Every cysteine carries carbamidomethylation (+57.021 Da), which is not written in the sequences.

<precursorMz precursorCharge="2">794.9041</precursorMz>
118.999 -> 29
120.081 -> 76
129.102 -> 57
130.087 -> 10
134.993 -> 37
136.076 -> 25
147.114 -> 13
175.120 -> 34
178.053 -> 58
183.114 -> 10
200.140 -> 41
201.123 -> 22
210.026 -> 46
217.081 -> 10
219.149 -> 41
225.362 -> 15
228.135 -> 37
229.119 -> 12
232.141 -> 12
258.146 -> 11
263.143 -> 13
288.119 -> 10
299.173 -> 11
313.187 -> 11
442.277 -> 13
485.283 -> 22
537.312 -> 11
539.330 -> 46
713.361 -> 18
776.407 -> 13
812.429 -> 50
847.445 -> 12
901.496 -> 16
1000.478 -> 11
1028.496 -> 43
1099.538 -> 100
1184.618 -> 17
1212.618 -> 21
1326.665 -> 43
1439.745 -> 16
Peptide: NVDREVVSEAINIM
Posterior probability: 99%
Molecular formula: C66H113N19O24S; Precursor error: +0.6 ppm; Matched intensity: 30%; Backbone bonds with an ion: 7 of 13; Source protein: Fatty acid synthase subunit alpha (FAS2, P19097); Measured neutral mass: 1587.794 Da; Peptide ends: one end was not made by the enzyme
Peak assignments: 263.143 y2 | 288.119 internal SEA | 299.173 internal AIN | 713.361 b6 | 812.429 b7 | 1028.496 b9 | 1099.538 b10 | 1212.618 b11 | 1326.665 b12 | 1439.745 b13

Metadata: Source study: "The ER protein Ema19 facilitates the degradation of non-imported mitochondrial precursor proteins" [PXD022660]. Organisms in this study: Chlamydomonas reinhardtii and Saccharomyces cerevisiae. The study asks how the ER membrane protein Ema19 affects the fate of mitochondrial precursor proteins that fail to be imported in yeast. Conditions of this sample: material: cell lysate; medium: full medium with 2% glucose; extract: GFP-Trap co-immunoprecipitation, on-bead tryptic digest. Protein digestion was performed with trypsin. Instrument for these spectra: Q Exactive HF. The software merged each recognised isotope cluster into one peak at charge 1.